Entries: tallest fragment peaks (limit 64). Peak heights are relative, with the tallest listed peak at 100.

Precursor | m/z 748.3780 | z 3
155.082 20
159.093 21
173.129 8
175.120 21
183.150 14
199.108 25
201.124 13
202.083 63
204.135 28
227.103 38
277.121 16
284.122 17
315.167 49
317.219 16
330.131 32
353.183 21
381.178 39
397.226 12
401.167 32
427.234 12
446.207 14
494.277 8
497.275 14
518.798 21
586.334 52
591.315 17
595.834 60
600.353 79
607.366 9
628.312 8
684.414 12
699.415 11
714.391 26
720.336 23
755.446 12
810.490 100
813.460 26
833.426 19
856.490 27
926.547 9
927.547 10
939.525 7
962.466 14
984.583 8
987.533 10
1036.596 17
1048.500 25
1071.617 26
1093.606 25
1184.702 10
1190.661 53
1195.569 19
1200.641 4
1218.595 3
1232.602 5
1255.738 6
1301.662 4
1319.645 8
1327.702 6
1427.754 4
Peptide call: SNLMMSLFEPGPEPLPWLGK
Confidence in the match: 0.99
Alternatives: none in contention
PTMs: none; Formula: C104H159N23O28S2; Monoisotopic mass: 2242.1166 Da; Error: -2.0 ppm; Share of listed intensity explained: 58%; Neutral mass: 2242.112 Da; Stretches of unproven order: S1-N2, M5-E9, P14-L15, P16-W17, G19-K20
Ion assignments:
| m/z | ion |
|---|---|
| 204.135 | y2 |
| 317.219 | y3 |
| 600.353 | y5 |
| 810.490 | y7 |
| 939.525 | y8 |
| 1036.596 | y9 |
| 518.798 | y9^2 |
| 1093.606 | y10 |
| 1190.661 | y11 |
| 595.834 | y11^2 |
| 202.083 | b2 |
| 315.167 | b3 |
| 446.207 | b4 |
| 155.082 | internal PG |
| 173.129 | internal SL-CO |
| 199.108 | internal EP-CO |
| 201.124 | internal SL |
| 227.103 | internal EP |
| 277.121 | internal FE |
| 381.178 | internal EPGP |
| 397.226 | internal LPW |
| 494.277 | internal PLPW |
| 591.315 | internal PGPEPL |
| 607.366 | internal PLPWL |
| 159.093 | immonium W |

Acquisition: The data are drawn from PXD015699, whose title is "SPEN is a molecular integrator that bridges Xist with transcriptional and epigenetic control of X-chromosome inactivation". The sample derives from Mus musculus. Nuclear extracts from 50 million cells, sonication and Benzonase digestion, overnight GFP-trap magnetic agarose immunoprecipitation, five washes. Sample details: material: nuclear extract; extract: GFP-trap immunoprecipitate. Proteins were proteolysed with trypsin. Fragmentation: HCD; instrument: Q Exactive HF-X.